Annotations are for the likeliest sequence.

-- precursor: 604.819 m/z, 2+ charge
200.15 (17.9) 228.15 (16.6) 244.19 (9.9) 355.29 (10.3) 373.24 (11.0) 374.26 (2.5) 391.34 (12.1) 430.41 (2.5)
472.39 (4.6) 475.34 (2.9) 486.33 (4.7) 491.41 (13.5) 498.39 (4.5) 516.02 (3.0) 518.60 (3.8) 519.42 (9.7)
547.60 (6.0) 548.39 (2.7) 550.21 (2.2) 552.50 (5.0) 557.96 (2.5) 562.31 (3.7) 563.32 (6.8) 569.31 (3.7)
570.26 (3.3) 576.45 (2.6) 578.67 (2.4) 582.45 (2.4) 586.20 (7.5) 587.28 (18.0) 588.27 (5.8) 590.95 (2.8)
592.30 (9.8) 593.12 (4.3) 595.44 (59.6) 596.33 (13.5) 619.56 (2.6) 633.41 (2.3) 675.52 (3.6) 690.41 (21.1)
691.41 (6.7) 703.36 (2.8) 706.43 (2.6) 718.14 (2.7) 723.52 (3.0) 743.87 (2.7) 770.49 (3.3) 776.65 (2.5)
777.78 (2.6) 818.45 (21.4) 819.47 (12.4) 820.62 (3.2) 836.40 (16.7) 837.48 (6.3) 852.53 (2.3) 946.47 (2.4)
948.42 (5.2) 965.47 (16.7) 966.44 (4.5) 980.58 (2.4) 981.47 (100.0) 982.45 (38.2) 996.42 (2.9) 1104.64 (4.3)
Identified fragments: {"244.19": "y2 +PK", "486.33": "y4 +IE", "633.41": "y5 +F", "690.41": "y6 +G", "818.45": "y7 +Q", "981.47": "y8 +Y", "228.15": "b2 +NI", "391.34": "b3 +Y", "519.42": "b4 +Q", "836.40": "b7 +GFI", "965.47": "b8 +E", "355.29": "y3-H2O", "706.43": "b6-NH3", "948.42": "b8-NH3", "200.15": "a2", "373.24": "y3 or b3-H2O", "491.41": "y8^2 or a4", "595.44": "parent-H2O^2", "691.41": "y6+i", "837.48": "b7+i", "966.44": "b8+i", "982.45": "y8+i"}
Peptide: NIYQGFIEPK (firm, 99%)
Explained intensity: 69%; Neutral mass: 1207.623 Da; Order not shown by the fragments: N1-I2, P9-K10

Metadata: Species in the dataset: Bathymodiolus thermophilus and Bathymodiolus azoricus. The sample: material: gill tissue. The enzyme used for digestion was trypsin. The fragment scans are low resolution (about ±0.5 m/z).